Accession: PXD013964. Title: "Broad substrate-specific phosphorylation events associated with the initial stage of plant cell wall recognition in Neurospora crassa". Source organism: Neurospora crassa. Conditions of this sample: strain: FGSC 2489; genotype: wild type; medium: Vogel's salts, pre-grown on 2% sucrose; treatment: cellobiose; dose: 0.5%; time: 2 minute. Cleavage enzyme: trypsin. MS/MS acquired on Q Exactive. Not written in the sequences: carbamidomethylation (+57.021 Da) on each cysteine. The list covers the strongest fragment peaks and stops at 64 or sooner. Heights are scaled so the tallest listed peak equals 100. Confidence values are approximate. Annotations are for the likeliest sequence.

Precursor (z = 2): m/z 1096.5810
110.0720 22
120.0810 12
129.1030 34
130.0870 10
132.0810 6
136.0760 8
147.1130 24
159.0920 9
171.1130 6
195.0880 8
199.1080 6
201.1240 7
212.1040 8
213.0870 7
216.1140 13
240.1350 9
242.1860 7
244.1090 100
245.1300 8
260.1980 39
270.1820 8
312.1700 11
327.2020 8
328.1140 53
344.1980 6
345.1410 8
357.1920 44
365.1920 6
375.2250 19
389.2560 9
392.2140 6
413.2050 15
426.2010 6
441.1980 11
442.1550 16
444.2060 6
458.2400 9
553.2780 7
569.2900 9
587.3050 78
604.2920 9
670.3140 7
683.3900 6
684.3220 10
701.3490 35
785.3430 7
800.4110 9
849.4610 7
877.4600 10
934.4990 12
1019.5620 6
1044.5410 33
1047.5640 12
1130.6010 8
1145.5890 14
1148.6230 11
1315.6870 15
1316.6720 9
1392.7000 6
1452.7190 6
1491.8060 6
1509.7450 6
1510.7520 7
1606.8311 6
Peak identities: y1 = 147.1130, y2 = 260.1980, y3 = 375.2250, y5 = 587.3050, y6 = 701.3490, y7 = 800.4110, y9 = 1044.5410, y10 = 1145.5890, y12 = 1315.6870, b2 = 244.1090, b3 = 357.1920, b6 = 683.3900, b8 = 877.4600, b9 = 934.4990, b10 = 1047.5640, b11 = 1148.6230, b14 = 1491.8060, y1-H2O = 129.1030, y1-NH3 = 130.0870, y2-H2O = 242.1860, y5-H2O = 569.2900, y6-NH3 = 684.3220, b5-NH3 = 553.2780, b11-H2O = 1130.6010, a2 = 216.1140, int. LG = 171.1130, int. GH = 195.0880, int. TP = 199.1080, int. NP = 212.1040, int. PD = 213.0870, int. PF = 245.1300, int. IVN = 327.2020, int. PDD = 328.1140, int. PFV = 344.1980, int. LGHG = 365.1920, int. VNPD = 426.2010, int. PDDL = 441.1980, int. NPDD = 442.1550, int. PFVN = 458.2400, immonium H = 110.0720, immonium F = 120.0810, immonium W = 159.0920
Interpretation: GWIVNLGHGITPFVNPDDLK (firm, 99%)
Elemental formula: C102H154N26O28 | Calculated monoisotopic mass: 2191.1426 Da | Precursor error: +2.2 ppm | Cleavages seen: 13 of 19 | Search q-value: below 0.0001 | Protein match: Uroporphyrinogen decarboxylase (NCU02771, Q7SE23) | Precursor neutral mass: 2191.147 Da | Order not fixed by the main ion series: G1-W2, V4-L6, G7-H8, P12-F13, P16-D17